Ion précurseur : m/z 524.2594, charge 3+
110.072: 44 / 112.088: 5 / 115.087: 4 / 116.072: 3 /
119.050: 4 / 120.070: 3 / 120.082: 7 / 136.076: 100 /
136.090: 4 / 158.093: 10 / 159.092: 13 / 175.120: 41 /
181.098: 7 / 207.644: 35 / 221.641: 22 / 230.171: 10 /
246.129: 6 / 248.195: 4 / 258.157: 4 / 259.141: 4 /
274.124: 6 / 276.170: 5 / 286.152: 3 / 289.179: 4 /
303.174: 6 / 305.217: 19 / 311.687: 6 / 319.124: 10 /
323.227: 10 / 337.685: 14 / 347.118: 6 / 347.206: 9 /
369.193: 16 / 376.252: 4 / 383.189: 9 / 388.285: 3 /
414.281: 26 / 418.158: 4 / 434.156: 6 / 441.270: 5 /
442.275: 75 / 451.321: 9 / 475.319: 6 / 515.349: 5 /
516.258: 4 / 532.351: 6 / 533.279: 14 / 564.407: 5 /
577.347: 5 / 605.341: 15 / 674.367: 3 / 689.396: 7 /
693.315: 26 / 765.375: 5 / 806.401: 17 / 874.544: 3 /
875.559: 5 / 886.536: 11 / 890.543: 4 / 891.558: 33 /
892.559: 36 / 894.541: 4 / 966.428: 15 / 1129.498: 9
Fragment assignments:
m/z 175.120: y1 +R
m/z 276.170: y2 +T
m/z 347.206: y3 +A
m/z 533.279: y4 +W
m/z 693.315: y5 +C(+57.02)
m/z 806.401: y6 +L
m/z 966.428: y7 +C(+57.02)
m/z 1129.498: y8 +Y
m/z 442.275: b1 +(+304.21)-H
m/z 221.641: b1^2+
m/z 605.341: b2 +Y
m/z 303.174: b2^2+
m/z 765.375: b3 +C(+57.02)
m/z 383.189: b3^2+
m/z 158.093: y1-NH3
m/z 258.157: y2-H2O
m/z 259.141: y2-NH3
m/z 516.258: y4-NH3
m/z 414.281: a1
m/z 577.347: a2
m/z 246.129: int C(+57.02)L-CO
m/z 274.124: int C(+57.02)L
m/z 319.124: int C(+57.02)W-CO
m/z 347.118: int C(+57.02)W
m/z 418.158: int C(+57.02)WA
m/z 434.156: int C(+57.02)LC(+57.02)
m/z 110.072: imm H
m/z 112.088: imm R-NH3
m/z 136.076: imm Y
m/z 159.092: imm W
m/z 305.217: tag ion
Sequence: (+304.21)-HYC(+57.02)LC(+57.02)WATR, high, 99%
Matched intensity: 66%
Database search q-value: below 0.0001
Protein: Leucine carboxyl methyltransferase 1 (Lcmt1, A2RTH5)
Taxon: Mus musculus
Precursor neutral mass: 1569.756 Da
Order not shown by the fragments: none

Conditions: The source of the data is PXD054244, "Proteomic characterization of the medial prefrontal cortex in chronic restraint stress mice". The sample was prepared from Mus musculus. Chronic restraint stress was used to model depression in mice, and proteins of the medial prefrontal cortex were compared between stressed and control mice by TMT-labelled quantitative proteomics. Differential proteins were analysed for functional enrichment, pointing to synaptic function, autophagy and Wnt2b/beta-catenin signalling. Sample conditions: material: medial prefrontal cortex. The peptides result from digestion with trypsin. The instrument used was Orbitrap Fusion Lumos.